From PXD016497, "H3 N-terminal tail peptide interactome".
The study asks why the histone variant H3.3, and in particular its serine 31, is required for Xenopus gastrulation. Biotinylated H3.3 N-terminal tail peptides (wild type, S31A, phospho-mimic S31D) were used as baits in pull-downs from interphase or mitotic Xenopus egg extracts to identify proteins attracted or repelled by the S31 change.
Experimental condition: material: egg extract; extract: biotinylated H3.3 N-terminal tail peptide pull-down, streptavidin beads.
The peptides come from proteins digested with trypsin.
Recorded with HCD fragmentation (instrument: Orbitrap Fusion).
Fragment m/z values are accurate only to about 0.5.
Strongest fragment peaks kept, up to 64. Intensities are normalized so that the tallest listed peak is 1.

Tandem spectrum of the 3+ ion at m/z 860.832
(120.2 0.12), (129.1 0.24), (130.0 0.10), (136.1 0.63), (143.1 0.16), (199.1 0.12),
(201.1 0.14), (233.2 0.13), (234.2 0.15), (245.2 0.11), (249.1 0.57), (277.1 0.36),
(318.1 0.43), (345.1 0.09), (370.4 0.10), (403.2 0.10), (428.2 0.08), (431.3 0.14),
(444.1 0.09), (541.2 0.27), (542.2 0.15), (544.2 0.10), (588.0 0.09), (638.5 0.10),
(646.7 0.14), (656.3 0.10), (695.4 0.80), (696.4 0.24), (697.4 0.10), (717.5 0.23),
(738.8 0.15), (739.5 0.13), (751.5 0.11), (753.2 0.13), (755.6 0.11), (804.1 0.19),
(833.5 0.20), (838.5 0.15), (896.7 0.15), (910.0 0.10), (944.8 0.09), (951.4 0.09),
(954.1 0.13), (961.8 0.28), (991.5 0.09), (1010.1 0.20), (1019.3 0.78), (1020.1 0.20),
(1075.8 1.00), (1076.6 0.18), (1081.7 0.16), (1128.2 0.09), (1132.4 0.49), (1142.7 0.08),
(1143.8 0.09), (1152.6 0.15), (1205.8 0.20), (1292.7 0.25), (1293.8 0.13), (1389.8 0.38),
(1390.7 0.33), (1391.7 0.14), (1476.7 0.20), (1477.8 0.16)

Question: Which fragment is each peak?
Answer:
1075.8: y19^2
1019.3: y18^2
1132.4: y20^2
318.1: b3
961.8: y17^2
541.2: y5
717.5: y19^3
833.5: y15^2
1205.8: y21^2
143.1: a2
431.3: b4
954.1: b17-H2O^2
120.2: immonium F
403.2: a4
656.3: y6
544.2: b5 or b10^2
428.2: y4

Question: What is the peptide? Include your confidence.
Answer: GLFIIDEKGILRQITINDLPVGR
How sure: almost certain

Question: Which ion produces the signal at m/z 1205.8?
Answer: For m/z 1205.8, the assignment is y21^2: the last 21 residues (FIIDEKGILRQITINDLPVGR), charge 2+.

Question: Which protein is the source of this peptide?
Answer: thioredoxin-dependent peroxiredoxin (prdx1.L, Q6IND2), residues 129 to 151; the same sequence is also encoded elsewhere (other genes: 2).

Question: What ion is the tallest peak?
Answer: What appears at m/z 1075.8 is y19^2, namely the last 19 residues (IDEKGILRQITINDLPVGR), charge 2+.